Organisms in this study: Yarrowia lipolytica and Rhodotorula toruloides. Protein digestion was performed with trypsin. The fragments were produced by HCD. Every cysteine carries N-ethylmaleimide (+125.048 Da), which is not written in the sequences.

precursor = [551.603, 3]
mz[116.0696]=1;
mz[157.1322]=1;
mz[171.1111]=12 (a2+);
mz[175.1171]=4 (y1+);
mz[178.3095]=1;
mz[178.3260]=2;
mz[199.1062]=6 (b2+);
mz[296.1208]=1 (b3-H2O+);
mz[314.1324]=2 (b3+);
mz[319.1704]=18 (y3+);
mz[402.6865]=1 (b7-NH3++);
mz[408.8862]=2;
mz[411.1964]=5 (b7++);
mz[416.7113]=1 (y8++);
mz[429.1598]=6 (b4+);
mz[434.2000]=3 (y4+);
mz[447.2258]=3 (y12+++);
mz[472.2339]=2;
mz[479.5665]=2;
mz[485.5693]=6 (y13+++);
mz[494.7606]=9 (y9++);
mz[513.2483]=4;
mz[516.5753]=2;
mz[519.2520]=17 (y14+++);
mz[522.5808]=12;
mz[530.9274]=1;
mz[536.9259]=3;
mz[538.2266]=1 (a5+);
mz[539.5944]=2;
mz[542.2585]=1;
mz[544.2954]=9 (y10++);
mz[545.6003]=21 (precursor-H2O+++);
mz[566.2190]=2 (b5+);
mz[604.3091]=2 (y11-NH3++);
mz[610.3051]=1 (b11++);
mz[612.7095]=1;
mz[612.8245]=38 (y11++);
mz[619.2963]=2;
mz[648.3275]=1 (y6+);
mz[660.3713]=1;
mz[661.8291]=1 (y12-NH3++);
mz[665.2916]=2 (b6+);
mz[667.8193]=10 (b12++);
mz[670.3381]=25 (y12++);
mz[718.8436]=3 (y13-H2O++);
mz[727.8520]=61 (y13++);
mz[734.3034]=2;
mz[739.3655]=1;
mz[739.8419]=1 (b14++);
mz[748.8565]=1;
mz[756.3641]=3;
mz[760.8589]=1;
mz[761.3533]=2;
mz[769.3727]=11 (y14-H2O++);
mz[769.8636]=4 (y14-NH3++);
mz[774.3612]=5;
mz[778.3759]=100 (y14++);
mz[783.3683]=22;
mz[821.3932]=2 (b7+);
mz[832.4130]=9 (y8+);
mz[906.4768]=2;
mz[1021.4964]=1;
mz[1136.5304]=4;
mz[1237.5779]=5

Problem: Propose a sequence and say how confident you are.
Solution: PTDDHVRPSTLDGSR, 0.99